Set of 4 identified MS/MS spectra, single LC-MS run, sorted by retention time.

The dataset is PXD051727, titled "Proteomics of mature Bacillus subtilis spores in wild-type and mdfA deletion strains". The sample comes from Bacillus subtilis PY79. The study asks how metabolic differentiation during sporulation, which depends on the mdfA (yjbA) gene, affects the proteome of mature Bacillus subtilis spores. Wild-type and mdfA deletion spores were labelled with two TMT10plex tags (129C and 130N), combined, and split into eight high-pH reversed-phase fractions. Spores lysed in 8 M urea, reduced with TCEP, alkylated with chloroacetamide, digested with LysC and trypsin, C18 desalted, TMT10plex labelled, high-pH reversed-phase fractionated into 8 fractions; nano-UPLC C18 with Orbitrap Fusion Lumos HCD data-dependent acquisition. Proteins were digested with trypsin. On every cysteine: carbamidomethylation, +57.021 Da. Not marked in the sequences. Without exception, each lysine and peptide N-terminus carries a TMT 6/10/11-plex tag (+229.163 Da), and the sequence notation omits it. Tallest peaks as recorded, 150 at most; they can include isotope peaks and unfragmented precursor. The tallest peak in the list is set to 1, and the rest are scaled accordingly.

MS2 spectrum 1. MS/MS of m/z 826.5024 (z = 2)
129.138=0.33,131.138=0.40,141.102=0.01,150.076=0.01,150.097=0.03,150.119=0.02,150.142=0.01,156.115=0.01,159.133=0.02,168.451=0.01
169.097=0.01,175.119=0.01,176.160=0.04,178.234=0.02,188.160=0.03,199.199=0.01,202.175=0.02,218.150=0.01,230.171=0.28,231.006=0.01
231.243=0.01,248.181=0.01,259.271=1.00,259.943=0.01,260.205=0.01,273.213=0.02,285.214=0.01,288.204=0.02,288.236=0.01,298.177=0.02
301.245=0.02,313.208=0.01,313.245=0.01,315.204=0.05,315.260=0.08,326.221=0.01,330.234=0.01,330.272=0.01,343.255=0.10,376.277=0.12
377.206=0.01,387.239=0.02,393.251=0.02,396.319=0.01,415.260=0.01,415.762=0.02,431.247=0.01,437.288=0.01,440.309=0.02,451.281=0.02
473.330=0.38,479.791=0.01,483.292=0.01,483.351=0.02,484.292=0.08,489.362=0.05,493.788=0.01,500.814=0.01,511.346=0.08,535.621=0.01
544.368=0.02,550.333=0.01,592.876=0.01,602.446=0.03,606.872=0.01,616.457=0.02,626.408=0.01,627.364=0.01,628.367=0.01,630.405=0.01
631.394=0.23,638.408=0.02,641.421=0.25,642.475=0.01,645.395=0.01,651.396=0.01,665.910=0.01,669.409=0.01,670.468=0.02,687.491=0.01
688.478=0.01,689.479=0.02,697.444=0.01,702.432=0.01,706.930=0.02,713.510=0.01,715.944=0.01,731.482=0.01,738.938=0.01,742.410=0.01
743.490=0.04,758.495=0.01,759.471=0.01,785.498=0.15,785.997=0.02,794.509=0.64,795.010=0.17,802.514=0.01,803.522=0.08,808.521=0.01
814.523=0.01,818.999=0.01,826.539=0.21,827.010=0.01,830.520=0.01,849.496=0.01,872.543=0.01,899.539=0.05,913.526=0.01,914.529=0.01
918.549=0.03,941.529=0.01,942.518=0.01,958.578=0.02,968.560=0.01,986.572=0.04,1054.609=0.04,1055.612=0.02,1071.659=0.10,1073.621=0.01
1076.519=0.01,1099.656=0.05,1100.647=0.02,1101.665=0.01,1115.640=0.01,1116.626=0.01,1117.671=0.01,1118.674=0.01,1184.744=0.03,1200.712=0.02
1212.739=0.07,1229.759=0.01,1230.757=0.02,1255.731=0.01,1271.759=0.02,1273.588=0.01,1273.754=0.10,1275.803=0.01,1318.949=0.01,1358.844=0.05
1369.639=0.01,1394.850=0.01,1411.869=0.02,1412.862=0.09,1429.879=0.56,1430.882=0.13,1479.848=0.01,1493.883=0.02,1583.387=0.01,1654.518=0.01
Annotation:
376.277: y1+ +K
489.362: y2+ +L
602.446: y3+ +L
689.479: y4+ +S
803.522: y5+ +N
918.549: y6+ +D
1275.803: y7+ +K
638.408: y7++
377.206: b1+ +M[Oxidation]
849.496: b3+ +KD
670.468: b2-CH4SO+
785.498: b3-CH4SO+
899.539: b4-CH4SO+
986.572: b5-CH4SO+
1099.656: b6-CH4SO+
1212.739: b7-CH4SO+
794.509: p-CH4SO++
230.171: whole tag
129.138: reporter ion
131.138: reporter ion
795.010: p-CH4SO++ 13C
Peptide: M[Oxidation]KDNSLLK 90%
Modifications: oxidation on M1; Calculated monoisotopic mass: 1650.9947 Da; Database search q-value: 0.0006; Stretches of unproven order: none

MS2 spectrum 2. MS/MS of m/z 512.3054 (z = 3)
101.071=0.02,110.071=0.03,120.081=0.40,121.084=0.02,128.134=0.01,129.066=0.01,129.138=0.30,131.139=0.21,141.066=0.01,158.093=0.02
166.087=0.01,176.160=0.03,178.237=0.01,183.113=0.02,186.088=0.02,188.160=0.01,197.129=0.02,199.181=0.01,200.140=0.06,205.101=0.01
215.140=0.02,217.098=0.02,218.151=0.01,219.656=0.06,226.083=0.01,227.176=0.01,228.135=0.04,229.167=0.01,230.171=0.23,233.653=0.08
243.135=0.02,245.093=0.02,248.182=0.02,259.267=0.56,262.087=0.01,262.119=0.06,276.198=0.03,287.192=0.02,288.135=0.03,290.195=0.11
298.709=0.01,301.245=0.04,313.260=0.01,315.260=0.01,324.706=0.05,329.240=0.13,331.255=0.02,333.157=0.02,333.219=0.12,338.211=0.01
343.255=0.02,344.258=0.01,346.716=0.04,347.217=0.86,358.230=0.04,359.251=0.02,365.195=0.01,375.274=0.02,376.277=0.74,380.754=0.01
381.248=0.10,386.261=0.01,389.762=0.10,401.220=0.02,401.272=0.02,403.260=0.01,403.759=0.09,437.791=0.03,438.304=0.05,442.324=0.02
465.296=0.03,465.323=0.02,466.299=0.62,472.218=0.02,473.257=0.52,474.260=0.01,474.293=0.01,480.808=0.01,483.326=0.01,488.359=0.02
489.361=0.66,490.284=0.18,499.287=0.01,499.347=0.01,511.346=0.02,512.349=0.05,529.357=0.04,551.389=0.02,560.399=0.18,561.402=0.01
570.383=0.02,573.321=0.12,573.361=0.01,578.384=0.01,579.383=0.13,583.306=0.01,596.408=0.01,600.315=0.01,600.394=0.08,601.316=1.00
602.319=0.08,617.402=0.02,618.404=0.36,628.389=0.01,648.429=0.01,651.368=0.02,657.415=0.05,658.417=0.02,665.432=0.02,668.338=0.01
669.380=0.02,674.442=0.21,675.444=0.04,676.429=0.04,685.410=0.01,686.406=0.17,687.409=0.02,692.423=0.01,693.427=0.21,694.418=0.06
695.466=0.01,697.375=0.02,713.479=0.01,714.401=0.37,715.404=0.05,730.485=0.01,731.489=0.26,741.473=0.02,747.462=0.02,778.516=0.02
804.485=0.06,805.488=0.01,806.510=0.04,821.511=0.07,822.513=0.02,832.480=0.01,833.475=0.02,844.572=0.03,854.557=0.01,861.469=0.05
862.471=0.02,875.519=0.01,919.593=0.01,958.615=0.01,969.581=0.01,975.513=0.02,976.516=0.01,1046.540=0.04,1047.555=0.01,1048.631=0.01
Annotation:
376.277: y1+ +K
489.361: y2+ +L
560.399: y3+ +A
674.442: y4+ +N
821.511: y5+ +F
287.192: b1+ +G
358.230: b2+ +A
473.257: b3+ +D
601.316: b4+ +Q
714.401: b5+ +I
861.469: b6+ +F
975.513: b7+ +N
359.251: y1-NH3+
657.415: y4-NH3+
804.485: y5-NH3+
583.306: b4-H2O+
697.375: b5-NH3+
573.321: a4+
686.406: a5+
833.475: a6+
158.093: int(NA-CO)
186.088: int(NA)
262.119: int(FN)
333.157: int(FNA)
101.071: imm. Q
120.081: imm. F
230.171: whole tag
128.134: reporter ion
129.138: reporter ion
131.139: reporter ion
121.084: imm. F 13C
474.260: b3+ 13C
561.402: y3+ 13C
602.319: b4+ 13C
658.417: y4-NH3+ 13C
675.444: y4+ 13C
687.409: a5+ 13C
715.404: b5+ 13C
805.488: y5-NH3+ 13C
822.513: y5+ 13C
862.471: b6+ 13C
976.516: b7+ 13C
Peptide: GADQIFNALK 99%
Modifications: only the fixed ones; Calculated monoisotopic mass: 1533.8921 Da; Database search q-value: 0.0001; Stretches of unproven order: none
Another precursor seems to contribute: VHINILEIK, charge 3, m/z 513.00; its peaks: b2+ 466.299, b3+ 579.383, y3+ 618.404, b4+ 693.427, y4+ 731.489, b5+ 806.510, y5+ 844.572, b6+ 919.593, y6+ 958.615

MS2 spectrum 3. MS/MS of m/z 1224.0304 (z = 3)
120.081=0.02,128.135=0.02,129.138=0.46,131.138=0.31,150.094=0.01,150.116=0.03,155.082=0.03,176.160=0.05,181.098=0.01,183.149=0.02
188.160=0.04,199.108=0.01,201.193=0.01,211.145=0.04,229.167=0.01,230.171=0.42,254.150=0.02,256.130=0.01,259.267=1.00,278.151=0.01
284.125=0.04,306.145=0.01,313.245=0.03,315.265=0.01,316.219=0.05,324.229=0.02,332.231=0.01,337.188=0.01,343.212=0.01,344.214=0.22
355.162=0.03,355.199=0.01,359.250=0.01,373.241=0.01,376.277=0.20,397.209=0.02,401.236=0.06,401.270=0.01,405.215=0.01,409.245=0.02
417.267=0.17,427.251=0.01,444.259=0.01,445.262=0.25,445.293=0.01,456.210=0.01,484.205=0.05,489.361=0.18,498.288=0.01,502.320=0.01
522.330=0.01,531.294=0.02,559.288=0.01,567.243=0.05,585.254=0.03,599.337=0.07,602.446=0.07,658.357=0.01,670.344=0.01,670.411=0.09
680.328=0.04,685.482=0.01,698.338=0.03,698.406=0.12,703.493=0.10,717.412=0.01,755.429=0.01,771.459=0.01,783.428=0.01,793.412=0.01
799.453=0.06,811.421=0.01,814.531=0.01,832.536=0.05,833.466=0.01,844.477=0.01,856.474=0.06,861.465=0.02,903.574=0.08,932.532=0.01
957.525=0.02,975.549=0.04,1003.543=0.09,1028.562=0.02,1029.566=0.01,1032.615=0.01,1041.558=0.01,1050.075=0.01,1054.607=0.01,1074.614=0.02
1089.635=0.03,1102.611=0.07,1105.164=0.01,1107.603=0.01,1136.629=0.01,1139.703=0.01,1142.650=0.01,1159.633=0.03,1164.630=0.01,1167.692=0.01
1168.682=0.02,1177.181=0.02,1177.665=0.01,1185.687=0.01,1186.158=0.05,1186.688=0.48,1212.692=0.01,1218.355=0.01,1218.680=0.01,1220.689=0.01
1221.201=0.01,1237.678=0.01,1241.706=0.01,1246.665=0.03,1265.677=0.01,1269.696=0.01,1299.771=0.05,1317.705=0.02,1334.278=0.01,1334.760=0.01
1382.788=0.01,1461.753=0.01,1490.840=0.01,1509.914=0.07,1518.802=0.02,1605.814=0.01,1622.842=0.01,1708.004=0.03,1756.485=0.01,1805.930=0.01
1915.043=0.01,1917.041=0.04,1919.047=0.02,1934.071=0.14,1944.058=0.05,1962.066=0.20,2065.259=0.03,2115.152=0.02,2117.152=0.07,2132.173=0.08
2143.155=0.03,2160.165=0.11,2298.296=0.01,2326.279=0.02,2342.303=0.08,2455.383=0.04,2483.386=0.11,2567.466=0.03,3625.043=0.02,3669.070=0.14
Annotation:
376.277: y1+ +K
489.361: y2+ +L
602.446: y3+ +I
703.493: y4+ +T
832.536: y5+ +E
903.574: y6+ +A
1032.615: y7+ +E
1089.635: y8+ +G
1186.688: y9+ +P
1299.771: y10+ +L
1509.914: y12+ +PL
1708.004: y14+ +PT
2065.259: y15+ +K
1105.164: y17++ +GS
1334.278: y23++
344.214: b1+ +N
445.262: b2+ +T
599.337: b4+ +PG
698.406: b5+ +V
799.453: b6+ +T
856.474: b7+ +G
1003.543: b8+ +F
1102.611: b9+ +V
1159.633: b10+ +G
1246.665: b11+ +S
1317.705: b12+ +A
1461.753: b14+ +GS
1605.814: b16+ +GS
1186.158: b21++
359.250: y1-NH3+
685.482: y4-H2O+
814.531: y5-H2O+
1168.682: y9-H2O+
427.251: b2-H2O+
2143.155: b19-H2O+
316.219: a1+
417.267: a2+
670.411: a5+
771.459: a6+
975.549: a8+
1074.614: a9+
155.082: int(PG)
181.098: int(TP-H2O)
183.149: int(PL-CO)
199.108: int(TP)
211.145: int(PL)
254.150: int(PGV)
256.130: int(TPG)
284.125: int(PGE)
306.145: int(TGF)
324.229: int(PLL)
355.162: int(PGEA)
355.199: int(TPGV)
397.209: int(LPGE)
405.215: int(VTGF)
409.245: int(PTPL)
484.205: int(PGEAE)
502.320: int(GSK)
522.330: int(PTPLL)
559.288: int(PGVTGF)
585.254: int(PGEAET)
120.081: imm. F
230.171: whole tag
128.135: reporter ion
129.138: reporter ion
131.138: reporter ion
Peptide: NTPGVTGFVGSAGSGSKPTPLLPGEAETILK 99%
Modifications: only the fixed ones; Calculated monoisotopic mass: 3669.0598 Da; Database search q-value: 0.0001; Stretches of unproven order: P3-G4, G13-S14, G15-S16, P18-T19, P20-L21

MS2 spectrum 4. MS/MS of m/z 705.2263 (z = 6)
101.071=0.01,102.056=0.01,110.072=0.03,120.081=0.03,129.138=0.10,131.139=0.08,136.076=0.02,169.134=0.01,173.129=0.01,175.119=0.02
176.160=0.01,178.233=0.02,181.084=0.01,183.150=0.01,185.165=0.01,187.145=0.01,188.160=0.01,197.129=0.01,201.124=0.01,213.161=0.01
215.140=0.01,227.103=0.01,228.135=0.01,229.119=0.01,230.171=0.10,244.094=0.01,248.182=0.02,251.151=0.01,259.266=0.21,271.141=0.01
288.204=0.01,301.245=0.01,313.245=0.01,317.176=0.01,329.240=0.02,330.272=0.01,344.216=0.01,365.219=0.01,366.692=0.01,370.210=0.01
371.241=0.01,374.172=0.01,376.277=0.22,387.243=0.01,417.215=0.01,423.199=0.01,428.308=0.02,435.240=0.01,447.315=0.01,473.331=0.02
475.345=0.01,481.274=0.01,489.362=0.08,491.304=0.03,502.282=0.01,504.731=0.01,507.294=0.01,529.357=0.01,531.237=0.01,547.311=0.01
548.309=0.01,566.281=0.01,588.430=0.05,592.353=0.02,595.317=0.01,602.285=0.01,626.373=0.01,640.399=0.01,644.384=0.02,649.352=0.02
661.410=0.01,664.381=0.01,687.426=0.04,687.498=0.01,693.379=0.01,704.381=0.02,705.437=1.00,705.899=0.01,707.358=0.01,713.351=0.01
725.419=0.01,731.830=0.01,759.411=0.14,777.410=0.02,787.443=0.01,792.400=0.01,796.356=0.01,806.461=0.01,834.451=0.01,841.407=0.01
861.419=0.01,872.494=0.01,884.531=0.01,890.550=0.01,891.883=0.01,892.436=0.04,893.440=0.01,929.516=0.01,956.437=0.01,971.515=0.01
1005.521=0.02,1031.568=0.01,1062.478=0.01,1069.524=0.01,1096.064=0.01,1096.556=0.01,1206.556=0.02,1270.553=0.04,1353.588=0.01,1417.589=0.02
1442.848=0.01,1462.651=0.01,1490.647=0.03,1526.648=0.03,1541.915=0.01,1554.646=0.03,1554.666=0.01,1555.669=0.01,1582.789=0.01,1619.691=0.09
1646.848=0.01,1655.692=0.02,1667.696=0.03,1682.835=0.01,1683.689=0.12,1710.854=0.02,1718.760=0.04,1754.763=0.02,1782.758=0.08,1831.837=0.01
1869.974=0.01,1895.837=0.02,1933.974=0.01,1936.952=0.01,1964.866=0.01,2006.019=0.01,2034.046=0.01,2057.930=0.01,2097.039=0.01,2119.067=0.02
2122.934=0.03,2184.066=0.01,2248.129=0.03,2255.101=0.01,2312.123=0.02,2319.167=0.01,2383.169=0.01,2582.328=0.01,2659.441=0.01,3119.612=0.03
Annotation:
376.277: y1+ +K
489.362: y2+ +L
588.430: y3+ +V
687.498: y4+ +V
329.240: b1+ +V
428.308: b2+ +V
529.357: b3+ +T
644.384: b4+ +D
759.411: b5+ +D
872.494: b6+ +I
929.516: b7+ +G
2582.328: b19+
626.373: b4-H2O+
3119.612: b24-CH4SO+
301.245: a1+
374.172: int(PEF)
602.285: int(PEFID)
640.399: int(PNAK)
102.056: imm. E
120.081: imm. F
136.076: imm. Y
230.171: whole tag
129.138: reporter ion
131.139: reporter ion
Peptide: VVTDDIGASYYRPEM[Oxidation]PNAKPEFIDALATVVLK 90%
Modifications: oxidation on M15; Calculated monoisotopic mass: 4225.2953 Da; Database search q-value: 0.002; Stretches of unproven order: A8-K19, P20-T28